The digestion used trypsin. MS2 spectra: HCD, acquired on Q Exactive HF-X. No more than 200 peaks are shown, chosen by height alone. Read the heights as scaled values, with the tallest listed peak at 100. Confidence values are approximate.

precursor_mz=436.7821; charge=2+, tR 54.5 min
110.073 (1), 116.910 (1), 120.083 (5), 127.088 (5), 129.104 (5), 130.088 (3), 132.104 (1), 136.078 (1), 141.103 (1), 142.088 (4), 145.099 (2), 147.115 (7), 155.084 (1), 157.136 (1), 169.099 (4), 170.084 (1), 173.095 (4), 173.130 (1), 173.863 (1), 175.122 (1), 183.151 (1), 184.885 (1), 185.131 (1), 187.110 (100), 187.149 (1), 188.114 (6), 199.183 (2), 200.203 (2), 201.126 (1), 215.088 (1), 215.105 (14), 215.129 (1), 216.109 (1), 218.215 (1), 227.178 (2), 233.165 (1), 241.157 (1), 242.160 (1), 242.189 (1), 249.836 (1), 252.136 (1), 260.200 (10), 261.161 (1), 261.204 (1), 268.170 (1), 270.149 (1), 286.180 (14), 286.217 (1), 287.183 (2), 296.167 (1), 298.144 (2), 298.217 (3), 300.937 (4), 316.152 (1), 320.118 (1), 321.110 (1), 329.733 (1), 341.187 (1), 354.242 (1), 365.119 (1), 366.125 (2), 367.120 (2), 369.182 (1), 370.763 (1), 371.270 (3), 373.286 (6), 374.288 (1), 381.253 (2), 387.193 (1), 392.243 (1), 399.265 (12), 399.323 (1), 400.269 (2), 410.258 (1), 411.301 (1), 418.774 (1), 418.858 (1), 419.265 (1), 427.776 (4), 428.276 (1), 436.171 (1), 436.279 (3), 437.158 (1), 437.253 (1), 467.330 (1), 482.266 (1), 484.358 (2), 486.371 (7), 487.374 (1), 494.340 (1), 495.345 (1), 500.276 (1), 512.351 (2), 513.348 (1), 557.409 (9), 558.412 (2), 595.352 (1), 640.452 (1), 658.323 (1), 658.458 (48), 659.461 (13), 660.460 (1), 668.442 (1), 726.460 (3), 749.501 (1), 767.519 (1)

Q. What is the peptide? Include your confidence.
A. DVTALLLK
Probability correct: 0.99

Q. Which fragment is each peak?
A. 129.104 (y1-H2O) | 130.088 (y1-NH3) | 145.099 (int(TA-CO)) | 147.115 (y1) | 155.084 (int(TA-H2O)) | 157.136 (int(AL-CO)) | 173.095 (int(TA)) | 173.130 (int(VT-CO)) | 185.131 (int(AL)) | 187.110 (a2) | 188.114 (a2+i) | 199.183 (int(LL-CO)) | 201.126 (int(VT)) | 215.105 (b2) | 216.109 (b2+i) | 227.178 (int(LL)) | 242.189 (y2-H2O) | 260.200 (y2) | 261.204 (y2+i) | 268.170 (int(TAL-H2O)) | 286.180 (int(TAL)) | 287.183 (int(TAL)+i) | 298.144 (b3-H2O) | 298.217 (int(ALL)) | 316.152 (b3) | 329.733 (y6(2+)) | 369.182 (b4-H2O) | 373.286 (y3) | 374.288 (y3+i) | 387.193 (b4) | 399.265 (int(TALL)) | 400.269 (int(TALL)+i) | 411.301 (int(ALLL)) | 427.776 (p-H2O(2+)) | 428.276 (p-H2O(2+)+i) | 482.266 (b5-H2O) | 486.371 (y4) | 487.374 (y4+i) | 500.276 (b5) | 557.409 (y5) | 558.412 (y5+i) | 595.352 (b6-H2O) | 640.452 (y6-H2O) | 658.458 (y6) | 659.461 (y6+i) | 660.460 (y6+2i)

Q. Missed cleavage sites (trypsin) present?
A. Zero.

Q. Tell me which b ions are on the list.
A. b2, b3, b4 and b5.